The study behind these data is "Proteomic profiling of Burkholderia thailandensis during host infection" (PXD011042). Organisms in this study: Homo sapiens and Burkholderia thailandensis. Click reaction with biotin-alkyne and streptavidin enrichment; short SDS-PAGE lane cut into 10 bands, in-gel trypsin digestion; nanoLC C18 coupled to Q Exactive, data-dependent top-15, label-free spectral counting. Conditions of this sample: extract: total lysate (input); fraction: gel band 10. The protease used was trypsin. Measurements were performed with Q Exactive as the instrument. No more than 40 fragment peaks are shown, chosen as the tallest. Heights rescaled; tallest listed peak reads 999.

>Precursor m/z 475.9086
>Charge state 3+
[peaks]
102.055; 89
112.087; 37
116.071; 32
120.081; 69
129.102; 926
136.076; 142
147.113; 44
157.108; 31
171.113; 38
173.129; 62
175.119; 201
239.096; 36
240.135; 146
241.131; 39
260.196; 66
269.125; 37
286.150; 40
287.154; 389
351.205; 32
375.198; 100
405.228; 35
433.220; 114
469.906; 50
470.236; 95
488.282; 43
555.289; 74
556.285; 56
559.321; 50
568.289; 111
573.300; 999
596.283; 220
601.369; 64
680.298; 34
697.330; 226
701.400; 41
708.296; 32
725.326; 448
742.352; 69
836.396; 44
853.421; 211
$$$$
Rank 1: REFYEKPTAER, confident, 99%
Modified residues: none
Share of listed intensity explained: 69%
Bonds covered: 7 of 10
Protein: Small ribosomal subunit protein bS21B (rpsU2, Q2T7N1)
Taxon: Burkholderia thailandensis
Observed mass: 1424.704 Da
Order not fixed by the main ion series: R1-E2, P7-T8, A9-E10
Peak identities: 573.300 [y5]; 725.326 [b5]; 287.154 [y5^2]; 697.330 [a5]; 596.283 [b4]; 853.421 [b6]; 175.119 [y1]; 136.076 [Imm-Y]; 433.220 [b3]; 568.289 [a4]; 375.198 [y3]; 470.236 [p-NH3^3]; 102.055 [Imm-E]; 555.289 [y5-H2O]; 120.081 [Imm-F]; 469.906 [p-H2O^3]; 836.396 [b6-NH3]; 701.400 [y6]; 286.150 [b2]; 112.087 [Imm-R-NH3]; 269.125 [b2-NH3]; 405.228 [a3]; 708.296 [b5-NH3]; 351.205 [y6^2]; 157.108 [y1-H2O]